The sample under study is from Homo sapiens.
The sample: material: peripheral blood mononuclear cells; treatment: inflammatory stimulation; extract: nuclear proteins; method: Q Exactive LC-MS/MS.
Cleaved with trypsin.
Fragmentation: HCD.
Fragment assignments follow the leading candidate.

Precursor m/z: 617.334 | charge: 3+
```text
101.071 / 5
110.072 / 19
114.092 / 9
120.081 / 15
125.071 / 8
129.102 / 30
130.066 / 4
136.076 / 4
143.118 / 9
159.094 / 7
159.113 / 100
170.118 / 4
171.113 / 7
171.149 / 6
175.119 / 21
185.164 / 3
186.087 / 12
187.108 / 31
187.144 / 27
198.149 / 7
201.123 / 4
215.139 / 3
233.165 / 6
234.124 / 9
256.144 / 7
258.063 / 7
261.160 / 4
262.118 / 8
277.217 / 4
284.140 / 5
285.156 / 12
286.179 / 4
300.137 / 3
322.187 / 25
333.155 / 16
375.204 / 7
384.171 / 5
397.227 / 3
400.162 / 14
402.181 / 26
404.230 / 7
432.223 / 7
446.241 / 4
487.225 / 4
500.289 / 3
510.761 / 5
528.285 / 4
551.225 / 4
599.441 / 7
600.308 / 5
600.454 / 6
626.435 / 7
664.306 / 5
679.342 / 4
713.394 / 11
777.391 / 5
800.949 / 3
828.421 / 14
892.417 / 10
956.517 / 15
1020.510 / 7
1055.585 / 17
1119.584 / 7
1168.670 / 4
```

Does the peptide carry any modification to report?
The answer is yes: oxidation on M13.

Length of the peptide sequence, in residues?
It contains 16 residues.

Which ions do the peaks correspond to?
mz,ion
120.081,immonium F
159.113,a2
175.119,y1
187.108,b2
285.156,int(VAN)
286.179,b3
333.155,int(ANF)
375.204,int(NFI)
432.223,int(VANF)
446.241,int(ANFI)
487.225,y4-64
510.761,y8^2
551.225,y4
600.308,b6-18
664.306,y5
713.394,b7-18
777.391,y6
828.421,y7-64
892.417,y7
956.517,y8-64
1020.510,y8
1055.585,b10-18
1119.584,y9
1168.670,b11-18

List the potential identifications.
SVVANFIVKDLLM[Oxidation]NDR
Reliability: confident, 99%

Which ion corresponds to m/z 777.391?
The ion observed at m/z 777.391 is y6. It represents the last 6 residues (LLMNDR), charge 1+.

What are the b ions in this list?
b2 and b3.

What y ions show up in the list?
y1, y4, y5, y6, y7, y8 and y9.

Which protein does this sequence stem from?
Sister chromatid cohesion protein PDS5 homolog A (PDS5A, Q29RF7), residues 797 to 812.